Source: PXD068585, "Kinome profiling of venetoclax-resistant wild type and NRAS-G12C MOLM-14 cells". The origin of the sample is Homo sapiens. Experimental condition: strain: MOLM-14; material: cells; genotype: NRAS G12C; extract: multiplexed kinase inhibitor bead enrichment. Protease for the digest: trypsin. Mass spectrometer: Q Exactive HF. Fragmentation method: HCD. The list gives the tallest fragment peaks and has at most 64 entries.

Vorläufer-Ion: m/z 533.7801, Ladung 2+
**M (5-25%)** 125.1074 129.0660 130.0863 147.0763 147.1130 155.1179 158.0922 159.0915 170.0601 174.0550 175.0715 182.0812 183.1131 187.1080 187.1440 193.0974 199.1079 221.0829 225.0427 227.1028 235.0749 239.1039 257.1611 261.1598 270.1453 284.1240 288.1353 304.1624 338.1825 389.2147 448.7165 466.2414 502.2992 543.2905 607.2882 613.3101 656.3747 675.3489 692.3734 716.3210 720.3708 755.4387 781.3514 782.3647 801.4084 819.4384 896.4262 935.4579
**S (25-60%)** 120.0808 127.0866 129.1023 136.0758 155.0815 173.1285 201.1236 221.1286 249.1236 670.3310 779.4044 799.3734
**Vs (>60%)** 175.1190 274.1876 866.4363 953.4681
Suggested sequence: LSSSW(kyn)LDVR, fairly high, 90%
Chemical formula: C46H75N13O16
Explained intensity: 45%
Backbone bonds with an ion: 8 of 8
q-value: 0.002
From protein: Interleukin-1 receptor-associated kinase 3 (IRAK3, Q9Y616)
Species: Homo sapiens
Residues the ladder does not order: none
Peak assignments:
- 147.0763: int. SS-CO
- 158.0922: y1-NH3
- 159.0915: imm(W)
- 173.1285: a2
- 175.0715: int. SS
- 175.1190: y1
- 183.1131: b2-H2O
- 201.1236: b2
- 257.1611: y2-NH3
- 270.1453: b3-H2O
- 274.1876: y2
- 389.2147: y3
- 502.2992: y4
- 675.3489: y5-NH3
- 692.3734: y5
- 779.4044: y6
- 866.4363: y7
- 935.4579: y8-H2O
- 953.4681: y8